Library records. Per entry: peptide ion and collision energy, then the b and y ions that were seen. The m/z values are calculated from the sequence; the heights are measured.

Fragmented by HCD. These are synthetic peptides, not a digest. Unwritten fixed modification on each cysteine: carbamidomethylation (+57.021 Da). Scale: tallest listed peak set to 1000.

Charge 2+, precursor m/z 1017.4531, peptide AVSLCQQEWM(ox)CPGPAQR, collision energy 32
mz 171.113 abund 148 = b2; mz 175.119 abund 171 = y1; mz 258.145 abund 230 = b3;
mz 303.178 abund 101 = y2; mz 371.229 abund 41 = b4; mz 374.215 abund 20 = y3;
mz 471.267 abund 213 = y4; mz 528.289 abund 149 = y5; mz 531.260 abund 23 = b5;
mz 625.342 abund 1000 = y6; mz 659.318 abund 21 = b6; mz 752.327 abund 20 = y12(2+);
mz 785.372 abund 624 = y7; mz 787.377 abund 55 = b7; mz 916.419 abund 33 = b8;
mz 932.400 abund 279 = y15(2+); mz 932.408 abund 279 = y8; mz 1102.499 abund 38 = b9;
mz 1118.487 abund 347 = y9; mz 1247.530 abund 272 = y10; mz 1375.588 abund 192 = y11;
mz 1503.647 abund 122 = y12; mz 1663.677 abund 104 = y13

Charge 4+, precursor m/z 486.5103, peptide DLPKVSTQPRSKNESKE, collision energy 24
mz 148.060 abund 35 = y1; mz 229.118 abund 115 = b2; mz 276.155 abund 3 = y2;
mz 303.640 abund 15 = y5(2+); mz 358.856 abund 8 = y9(3+); mz 363.187 abund 17 = y3;
mz 371.211 abund 3 = b7(2+); mz 435.240 abund 8 = b8(2+); mz 454.266 abund 5 = b4;
mz 483.766 abund 7 = b9(2+); mz 484.604 abund 7 = b13(3+); mz 492.230 abund 12 = y4;
mz 497.258 abund 37 = y13(3+); mz 527.618 abund 8 = b14(3+); mz 537.781 abund 161 = y9(2+);
mz 539.957 abund 42 = y14(3+); mz 553.334 abund 7 = b5; mz 572.308 abund 1000 = y15(3+);
mz 599.327 abund 39 = b16(3+); mz 601.810 abund 17 = y10(2+); mz 605.333 abund 50 = b11(2+);
mz 606.273 abund 6 = y5; mz 652.334 abund 7 = y11(2+); mz 669.380 abund 31 = b12(2+);
mz 695.850 abund 18 = y12(2+); mz 745.384 abund 57 = y13(2+); mz 809.431 abund 11 = y14(2+)

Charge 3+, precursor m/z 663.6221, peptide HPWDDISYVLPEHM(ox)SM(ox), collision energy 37
mz 166.053 abund 144 = y1; mz 235.119 abund 1000 = b2; mz 253.085 abund 100 = y2;
mz 382.141 abund 155 = y6(2+); mz 400.121 abund 246 = y3; mz 421.198 abund 70 = b3;
mz 438.683 abund 68 = y7(2+); mz 537.180 abund 317 = y4; mz 651.252 abund 380 = b5;
mz 763.275 abund 896 = y6; mz 851.368 abund 434 = b7; mz 876.359 abund 231 = y7;
mz 1014.432 abund 573 = b8; mz 1113.500 abund 148 = b9

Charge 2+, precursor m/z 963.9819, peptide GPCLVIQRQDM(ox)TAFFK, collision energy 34
mz 147.113 abund 571 = y1; mz 155.081 abund 137 = b2; mz 294.181 abund 1000 = y2;
mz 315.112 abund 887 = b3; mz 428.196 abund 297 = b4; mz 441.250 abund 454 = y3;
mz 512.287 abund 163 = y4; mz 527.265 abund 385 = b5; mz 613.334 abund 105 = y5;
mz 640.349 abund 90 = b6; mz 760.370 abund 69 = y6; mz 924.508 abund 166 = b8;
mz 1052.567 abund 61 = b9; mz 1167.594 abund 526 = b10; mz 1287.615 abund 75 = y10;
mz 1486.714 abund 110 = b13; mz 1633.782 abund 107 = b14

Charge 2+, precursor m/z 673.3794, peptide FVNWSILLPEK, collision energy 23
mz 147.113 abund 49 = y1; mz 247.144 abund 537 = b2; mz 276.155 abund 25 = y2;
mz 361.187 abund 438 = b3; mz 373.208 abund 1000 = y3; mz 486.292 abund 402 = y4;
mz 493.289 abund 17 = y8(2+); mz 547.266 abund 114 = b4; mz 550.311 abund 190 = y9(2+);
mz 599.376 abund 232 = y5; mz 599.845 abund 29 = y10(2+); mz 634.298 abund 55 = b5;
mz 712.460 abund 210 = y6; mz 747.382 abund 45 = b6; mz 799.492 abund 668 = y7;
mz 860.466 abund 109 = b7; mz 973.551 abund 122 = b8; mz 985.572 abund 327 = y8;
mz 1099.615 abund 833 = y9; mz 1198.683 abund 39 = y10

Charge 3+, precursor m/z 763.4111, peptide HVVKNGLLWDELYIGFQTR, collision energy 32
mz 175.119 abund 60 = y1; mz 237.135 abund 376 = b2; mz 276.167 abund 53 = y2;
mz 336.203 abund 100 = b3; mz 374.727 abund 51 = b7(2+); mz 404.225 abund 68 = y3;
mz 431.269 abund 91 = b8(2+); mz 442.735 abund 11 = y7(2+); mz 464.298 abund 16 = b4;
mz 524.309 abund 72 = b9(2+); mz 551.294 abund 158 = y4; mz 578.341 abund 17 = b5;
mz 581.822 abund 243 = b10(2+); mz 608.315 abund 1000 = y5; mz 646.343 abund 269 = b11(2+);
mz 702.885 abund 146 = b12(2+); mz 721.399 abund 806 = y6; mz 748.446 abund 112 = b7;
mz 784.417 abund 57 = b13(2+); mz 827.435 abund 18 = y13(2+); mz 861.531 abund 160 = b8;
mz 884.462 abund 924 = y7; mz 977.015 abund 18 = y16(2+); mz 997.547 abund 353 = y8;
mz 1026.549 abund 62 = y17(2+); mz 1047.610 abund 42 = b9; mz 1126.589 abund 257 = y9;
mz 1162.637 abund 41 = b10; mz 1241.616 abund 356 = y10; mz 1404.763 abund 46 = b12;
mz 1427.695 abund 188 = y11; mz 1540.779 abund 40 = y12